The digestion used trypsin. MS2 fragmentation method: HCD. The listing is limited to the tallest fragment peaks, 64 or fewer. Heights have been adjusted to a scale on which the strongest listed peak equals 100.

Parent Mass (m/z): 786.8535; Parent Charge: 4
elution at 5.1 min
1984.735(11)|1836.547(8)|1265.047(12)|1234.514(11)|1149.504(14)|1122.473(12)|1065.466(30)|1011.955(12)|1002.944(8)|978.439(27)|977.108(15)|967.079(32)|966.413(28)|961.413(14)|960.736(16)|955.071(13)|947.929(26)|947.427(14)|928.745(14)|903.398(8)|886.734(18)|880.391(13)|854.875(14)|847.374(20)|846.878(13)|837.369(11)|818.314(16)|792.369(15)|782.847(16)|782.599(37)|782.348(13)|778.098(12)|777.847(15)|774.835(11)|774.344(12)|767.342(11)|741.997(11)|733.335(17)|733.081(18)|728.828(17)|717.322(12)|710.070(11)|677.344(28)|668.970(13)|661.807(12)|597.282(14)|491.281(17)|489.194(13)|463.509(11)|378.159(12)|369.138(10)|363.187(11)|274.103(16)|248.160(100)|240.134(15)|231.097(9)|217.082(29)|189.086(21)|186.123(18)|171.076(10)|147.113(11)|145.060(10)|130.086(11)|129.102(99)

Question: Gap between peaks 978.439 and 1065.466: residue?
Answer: The two peaks differ by 87.027; this matches serine (S), residue mass 87.032.

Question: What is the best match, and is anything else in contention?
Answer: TDGSQKTESSTEGKEQEEKSGEDGEKDTK
Certainty: 0.99

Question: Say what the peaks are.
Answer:
129.102	y1-18
130.086	y1-17
145.060	internal GS
147.113	y1
186.123	internal GK
189.086	a2
217.082	b2
231.097	internal TE
248.160	y2
274.103	b3
363.187	y3
489.194	b5
491.281	y4
597.282	y11^2
661.807	y12^2
677.344	y6
717.322	y13-18^2
741.997	b21^3
774.344	b15-18^2
774.835	b15-17^2
782.348	p-18^4
782.599	p-17^4
782.847	p-17^4 M+1
792.369	y7
847.374	b8
854.875	y15^2
903.398	y8-18
928.745	y25^3
947.427	y17^2
947.929	y17^2 M+1
961.413	y9-17
966.413	b27^3
978.439	y9
1002.944	y18-18^2
1011.955	y18^2
1065.466	y10
1122.473	b11
1149.504	y21^2
1234.514	b23^2

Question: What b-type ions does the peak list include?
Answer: b2, b3, b5, b8, b11, b21, b23 and b27.